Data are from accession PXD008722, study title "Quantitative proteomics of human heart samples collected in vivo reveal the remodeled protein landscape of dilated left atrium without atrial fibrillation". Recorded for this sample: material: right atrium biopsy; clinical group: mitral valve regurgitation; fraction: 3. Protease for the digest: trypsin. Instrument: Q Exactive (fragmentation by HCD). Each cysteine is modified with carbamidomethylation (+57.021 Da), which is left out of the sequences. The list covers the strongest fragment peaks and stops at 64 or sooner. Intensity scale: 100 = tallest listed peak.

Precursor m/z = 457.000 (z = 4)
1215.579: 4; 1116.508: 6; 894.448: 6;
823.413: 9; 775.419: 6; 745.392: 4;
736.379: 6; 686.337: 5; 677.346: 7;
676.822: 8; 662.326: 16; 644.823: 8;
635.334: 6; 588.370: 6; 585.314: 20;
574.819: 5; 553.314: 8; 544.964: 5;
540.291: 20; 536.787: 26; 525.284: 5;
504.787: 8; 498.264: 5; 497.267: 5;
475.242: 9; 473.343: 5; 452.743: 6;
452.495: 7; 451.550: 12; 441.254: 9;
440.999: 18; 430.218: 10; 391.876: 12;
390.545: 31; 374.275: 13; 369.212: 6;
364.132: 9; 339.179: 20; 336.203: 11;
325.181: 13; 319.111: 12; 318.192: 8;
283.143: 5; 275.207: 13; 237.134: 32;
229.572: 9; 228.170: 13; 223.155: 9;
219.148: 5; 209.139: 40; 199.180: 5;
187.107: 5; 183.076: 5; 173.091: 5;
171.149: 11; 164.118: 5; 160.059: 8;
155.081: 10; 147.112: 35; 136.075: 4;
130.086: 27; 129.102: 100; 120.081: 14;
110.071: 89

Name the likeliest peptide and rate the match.
HVVFGHVKEGM[+15.9949]DVVKK (prob. 99%)

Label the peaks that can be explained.
110.071 [imm(H)], 120.081 [imm(F)], 129.102 [y1-H2O], 130.086 [y1-NH3], 147.112 [y1], 209.139 [a2], 228.170 [int(VK)], 237.134 [b2], 275.207 [y2], 318.192 [b3-H2O], 336.203 [b3], 339.179 [b6(2+)], 374.275 [y3], 440.999 [parent-CH4SO(4+)], 441.254 [parent-CH4SO(4+) 13C], 451.550 [b12(3+)], 452.495 [parent-H2O(4+)], 452.743 [parent-NH3(4+)], 473.343 [y4], 497.267 [y13(3+)], 525.284 [y9(2+)], 536.787 [b10-H2O(2+)], 540.291 [b5], 574.819 [y10(2+)], 588.370 [y5], 676.822 [b12(2+)], 677.346 [b6], 745.392 [y13(2+)]

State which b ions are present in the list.
b2, b3, b5, b6 and b12.

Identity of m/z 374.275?
m/z 374.275 = y3; the last 3 residues (VKK), charge 1+.

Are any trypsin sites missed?
2, namely after K8 and K15.